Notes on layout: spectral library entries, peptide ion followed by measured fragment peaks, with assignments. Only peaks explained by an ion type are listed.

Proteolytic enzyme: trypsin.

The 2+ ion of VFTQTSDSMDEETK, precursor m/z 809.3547
120.081 <60>(imm(F)) 219.149 <52>(a2) 247.145 <39>(b2) 506.244 <18>(y4)
621.281 <30>(y5) 839.351 <28>(y7) 954.377 <30>(y8) 1041.403 <62>(y9)
1142.451 <100>(y10) 1353.565 <25>(y12-H2O)
Confidence in the match: high

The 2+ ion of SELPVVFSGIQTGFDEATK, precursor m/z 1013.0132
120.081 <6>(imm(F)) 129.102 <7>(y1-H2O) 147.112 <5>(y1) 169.134 <33>(internal PV-CO)
189.087 <9>(a2) 197.128 <47>(internal PV) 217.082 <41>(b2) 248.161 <5>(y2)
296.197 <38>(internal PVV) 310.212 <5>(internal LPV) 319.196 <5>(y3) 330.163 <17>(b3)
427.220 <14>(b4) 443.265 <9>(internal PVVF) 448.241 <10>(y4) 526.287 <14>(b5)
530.297 <6>(internal PVVFS) 563.266 <11>(y5) 587.320 <5>(internal PVVFSG) 597.362 <5>(a6)
625.356 <12>(b6) 710.334 <7>(y6) 767.357 <22>(y7) 868.403 <31>(y8)
979.438 <22>(y9-NH3) 996.463 <27>(y9) 1109.544 <14>(y10) 1166.571 <48>(y11)
1235.585 <10>(y12-H2O) 1253.600 <77>(y12) 1382.648 <9>(y13-H2O) 1400.669 <100>(y13)
1481.726 <6>(y14-H2O) 1499.742 <49>(y14) 1598.808 <8>(y15) 1695.856 <18>(y16)
1808.948 <7>(y17)
Confidence in the match: high

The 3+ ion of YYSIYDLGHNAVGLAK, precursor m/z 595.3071
110.071 <3>(imm(H)) 136.076 <100>(imm(Y)) 201.123 <8>(y2-NH3) 218.150 <8>(y2)
223.107 <1>(internal YS-CO) 251.102 <3>(internal YS) 279.097 <4>(internal YD) 299.139 <42>(a2)
388.256 <7>(y4) 396.153 <3>(b3-H2O) 487.325 <3>(y5) 672.403 <8>(y7)
809.467 <11>(y8) 866.484 <18>(y9) 979.568 <17>(y10) 1094.592 <16>(y11)
1257.656 <11>(y12) 1370.740 <6>(y13) 1457.774 <20>(y14)
Confidence in the match: high

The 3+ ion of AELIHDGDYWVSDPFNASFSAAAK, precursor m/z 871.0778
102.055 <13>(imm(E)) 110.070 <11>(imm(H)) 120.081 <11>(imm(F)) 136.075 <13>(imm(Y))
147.113 <20>(y1) 159.093 <99>(imm(W)) 173.095 <52>(a2) 201.090 <66>(b2)
289.187 <9>(y3) 314.174 <12>(b3) 425.144 <9>(internal HDGD) 430.210 <10>(internal PFNA)
447.259 <13>(y5) 564.319 <10>(b5) 594.326 <13>(y6) 679.342 <13>(b6)
681.356 <30>(y7) 752.393 <27>(y8) 851.389 <43>(b8) 866.438 <46>(y9)
986.454 <30>(a9) 1014.457 <100>(b9) 1092.545 <8>(y11-H2O) 1110.557 <99>(y11)
1200.535 <52>(b10) 1225.590 <12>(y12) 1299.603 <12>(b11) 1312.618 <27>(y13)
1501.664 <13>(b13)
Confidence in the match: high